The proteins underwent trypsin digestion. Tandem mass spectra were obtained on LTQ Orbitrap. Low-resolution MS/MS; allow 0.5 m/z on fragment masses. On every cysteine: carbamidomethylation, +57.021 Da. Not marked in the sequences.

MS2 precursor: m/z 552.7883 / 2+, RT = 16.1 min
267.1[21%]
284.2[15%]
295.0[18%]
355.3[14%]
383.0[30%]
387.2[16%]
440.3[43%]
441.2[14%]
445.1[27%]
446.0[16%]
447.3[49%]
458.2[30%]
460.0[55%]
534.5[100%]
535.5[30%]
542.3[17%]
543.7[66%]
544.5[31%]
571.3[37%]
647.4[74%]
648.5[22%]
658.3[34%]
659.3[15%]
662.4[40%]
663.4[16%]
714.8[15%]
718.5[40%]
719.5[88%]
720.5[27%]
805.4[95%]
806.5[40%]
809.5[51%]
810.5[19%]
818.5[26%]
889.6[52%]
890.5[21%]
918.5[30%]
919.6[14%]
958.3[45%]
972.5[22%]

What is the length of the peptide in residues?
Residues: 11.

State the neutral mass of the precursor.
1103.562 Da, i.e. (m/z − 1.00728) × 2.

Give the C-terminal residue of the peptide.
Lysine, symbol K.

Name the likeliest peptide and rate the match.
GEISALSGGWK
Match confidence: very strong

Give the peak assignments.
[(534.5, "y_5"), (805.4, "y_8"), (647.4, "y_6"), (543.7, "parent-H2O^2"), (460.0, "y_9^2"), (447.3, "y_4"), (440.3, "b_5-H2O"), (806.5, "y_8 13C"), (718.5, "y_7"), (571.3, "b_6"), (658.3, "b_7"), (918.5, "y_9"), (535.5, "y_5 13C"), (458.2, "b_5"), (648.5, "y_6 13C"), (387.2, "b_4"), (659.3, "b_7 13C"), (919.6, "y_9 13C"), (441.2, "b_5-H2O 13C")]

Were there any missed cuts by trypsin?
Count: 0.

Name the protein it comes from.
Elongation factor 3 (LEL_09304, A0A162MXA6, Akanthomyces lecanii), residues 549 to 559.

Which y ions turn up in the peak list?
y4, y5, y6, y7, y8 and y9.